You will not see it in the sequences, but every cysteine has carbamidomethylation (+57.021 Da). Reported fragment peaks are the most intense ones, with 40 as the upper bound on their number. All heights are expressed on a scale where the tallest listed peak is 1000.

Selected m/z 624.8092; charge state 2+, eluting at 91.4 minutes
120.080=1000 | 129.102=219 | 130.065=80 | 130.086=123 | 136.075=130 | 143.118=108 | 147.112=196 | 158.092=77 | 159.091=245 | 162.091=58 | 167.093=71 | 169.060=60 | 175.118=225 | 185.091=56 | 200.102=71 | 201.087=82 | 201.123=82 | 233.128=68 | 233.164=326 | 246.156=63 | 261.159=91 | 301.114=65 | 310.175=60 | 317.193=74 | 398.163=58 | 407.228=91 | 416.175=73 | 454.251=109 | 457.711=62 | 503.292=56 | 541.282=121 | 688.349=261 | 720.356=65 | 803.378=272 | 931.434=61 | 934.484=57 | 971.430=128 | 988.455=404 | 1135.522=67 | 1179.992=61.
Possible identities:
1. LFGQDFSHAAR: high
Molecular formula: C56H81N17O16 | Calculated monoisotopic mass: 1247.6047 Da | Mass error: -0.7 ppm | Explained intensity: 61% | Backbone bonds with an ion: 10 of 10 | Species: Homo sapiens | Cleavage: one end was not made by the enzyme | Order not fixed by the main ion series: none
Peaks accounted for:
y1 175.118
y2 246.156
y3 317.193
y4 454.251
y5 541.282
y6 688.349
y7 803.378
y8 931.434
y9 988.455
y10 1135.522
b2 261.159
y1-17 158.092
y9-17 971.430
b8-18^2 457.711
a2 233.164
GQD internal 301.114
F immonium 120.080

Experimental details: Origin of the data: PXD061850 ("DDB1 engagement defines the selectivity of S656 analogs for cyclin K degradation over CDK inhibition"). The sample originates from Homo sapiens. OCI-AML5 cells treated with DMSO or 8 µM S656 for 5 h, lysed in Triton X-100 buffer, trypsin digested; Q Exactive HF with FAIMS stepping six compensation voltages, m/z 540-661 window; PEAKS X Pro and DEP analysis. Peptides were produced with trypsin as the protease. The measurements used Q Exactive HF as the mass spectrometer and HCD for fragmentation.